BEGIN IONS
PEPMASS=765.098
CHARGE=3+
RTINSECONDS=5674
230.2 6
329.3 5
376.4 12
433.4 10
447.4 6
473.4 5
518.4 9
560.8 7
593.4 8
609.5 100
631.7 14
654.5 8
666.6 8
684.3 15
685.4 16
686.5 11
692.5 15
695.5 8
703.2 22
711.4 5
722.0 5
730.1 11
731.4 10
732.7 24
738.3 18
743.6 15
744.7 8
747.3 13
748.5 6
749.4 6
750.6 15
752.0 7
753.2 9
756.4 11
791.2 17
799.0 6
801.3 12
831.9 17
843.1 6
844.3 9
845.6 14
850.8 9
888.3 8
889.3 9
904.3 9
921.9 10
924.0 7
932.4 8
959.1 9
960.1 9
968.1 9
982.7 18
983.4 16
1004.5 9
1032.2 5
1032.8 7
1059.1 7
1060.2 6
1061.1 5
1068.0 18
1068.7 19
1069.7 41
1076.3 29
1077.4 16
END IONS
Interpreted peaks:
mz,ion
329.3,b1
376.4,y1
447.4,y2
518.4,y3
593.4,b3
609.5,y9^2
631.7,y4
692.5,b4
695.5,y11^2
703.2,b11^2
752.0,y12^2
831.9,b13^2
932.4,y15^2
983.4,y16^2
1004.5,y7
Proposed peptide: (tmt)-VTYVVIGDGRDEEIAAK(tmt) (secure, 99%)
PTMs: a TMT 6/10/11-plex tag on the N-terminus and a TMT 6/10/11-plex tag on K17 | Chemical formula: C96[13C]8H171N23[15N]2O32 | Backbone bonds with an ion: 13 of 16 | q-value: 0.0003 | Observed mass: 2292.272 Da

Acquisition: Species sampled: Homo sapiens. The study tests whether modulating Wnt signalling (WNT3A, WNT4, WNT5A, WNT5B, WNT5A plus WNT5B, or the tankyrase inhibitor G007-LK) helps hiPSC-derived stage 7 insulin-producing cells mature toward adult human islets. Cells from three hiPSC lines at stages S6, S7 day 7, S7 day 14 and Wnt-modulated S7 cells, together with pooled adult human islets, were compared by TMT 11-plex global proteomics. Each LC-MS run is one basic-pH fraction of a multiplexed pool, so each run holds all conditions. Proteins were cut into peptides with trypsin. Note that the data were acquired on Orbitrap Fusion with CID fragmentation. Fragment tolerance: 0.5 m/z.